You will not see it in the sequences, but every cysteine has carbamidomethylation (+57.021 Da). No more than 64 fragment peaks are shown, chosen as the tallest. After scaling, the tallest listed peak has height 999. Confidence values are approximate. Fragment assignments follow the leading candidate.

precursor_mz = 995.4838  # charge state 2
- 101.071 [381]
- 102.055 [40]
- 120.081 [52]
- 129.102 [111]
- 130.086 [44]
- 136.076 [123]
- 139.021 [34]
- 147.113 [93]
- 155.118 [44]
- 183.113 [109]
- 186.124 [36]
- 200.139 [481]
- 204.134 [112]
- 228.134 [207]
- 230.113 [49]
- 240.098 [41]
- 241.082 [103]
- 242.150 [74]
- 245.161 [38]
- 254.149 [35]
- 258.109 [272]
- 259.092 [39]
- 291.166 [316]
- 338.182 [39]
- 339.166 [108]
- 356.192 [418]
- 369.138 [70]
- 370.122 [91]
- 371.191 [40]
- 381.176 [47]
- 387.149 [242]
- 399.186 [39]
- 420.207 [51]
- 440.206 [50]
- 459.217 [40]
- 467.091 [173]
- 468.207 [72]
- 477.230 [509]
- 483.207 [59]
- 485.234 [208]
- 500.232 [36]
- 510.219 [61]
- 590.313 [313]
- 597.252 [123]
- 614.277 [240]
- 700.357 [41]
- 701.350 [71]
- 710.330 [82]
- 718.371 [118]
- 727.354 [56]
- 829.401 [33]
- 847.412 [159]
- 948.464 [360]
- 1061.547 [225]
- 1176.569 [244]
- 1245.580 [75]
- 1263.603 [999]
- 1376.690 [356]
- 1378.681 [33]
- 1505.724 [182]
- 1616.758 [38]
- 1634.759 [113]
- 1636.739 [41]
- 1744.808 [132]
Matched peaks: y1 = 147.113 | y2 = 204.134 | y3 = 291.166 | y4 = 420.207 | y5 = 477.230 | y6 = 590.313 | y7 = 718.371 | y8 = 847.412 | y9 = 948.464 | y10 = 1061.547 | y11 = 1176.569 | y12 = 1263.603 | y13 = 1376.690 | y14 = 1505.724 | y15 = 1634.759 | b2 = 228.134 | b3 = 356.192 | b4 = 485.234 | b5 = 614.277 | b6 = 727.354 | y1-H2O = 129.102 | y1-NH3 = 130.086 | y2-H2O = 186.124 | y5-H2O = 459.217 | y7-H2O = 700.357 | y7-NH3 = 701.350 | y8-H2O = 829.401 | y15-H2O = 1616.758 | y16-H2O = 1744.808 | b3-H2O = 338.182 | b3-NH3 = 339.166 | b4-NH3 = 468.207 | b5-NH3 = 597.252 | b6-NH3 = 710.330 | a2 = 200.139 | internal QE-CO = 230.113 | internal QE-H2O = 240.098 | internal EE-H2O = 241.082 | internal LQ = 242.150 | internal QE = 258.109 | internal EE = 259.092 | internal QEE-H2O = 369.138 | internal LQE = 371.191 | internal QEE = 387.149 | internal LQEE = 500.232 | imm(Q) = 101.071 | imm(E) = 102.055
Best hit: NLQEEISDLTEQLGESGK
Posterior probability: 0.99
Formula: C82H136N22O35
Calculated monoisotopic mass: 1988.9538 Da
Error: -0.4 ppm
Bond coverage: 16 of 17
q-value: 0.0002
Protein's organism: Danio rerio
Residues whose order the peaks leave open: N1-L2

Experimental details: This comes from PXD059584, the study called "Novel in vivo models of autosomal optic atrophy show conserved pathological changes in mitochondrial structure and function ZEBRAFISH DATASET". Sample origin: Danio rerio. The study tests how loss of Opa1, the gene behind autosomal optic atrophy, affects mitochondrial proteins in vivo, using zebrafish opa1 crispant larvae. Heads of opa1 crispant and buffer-injected control larvae at about 123 hours post fertilisation were compared by label-free proteomics. Experimental condition: material: larval heads. Digestion protease: trypsin. The data come from Q Exactive. Peaks come from MaxQuant's processed lists, in which most multiply charged fragments are given as 1+.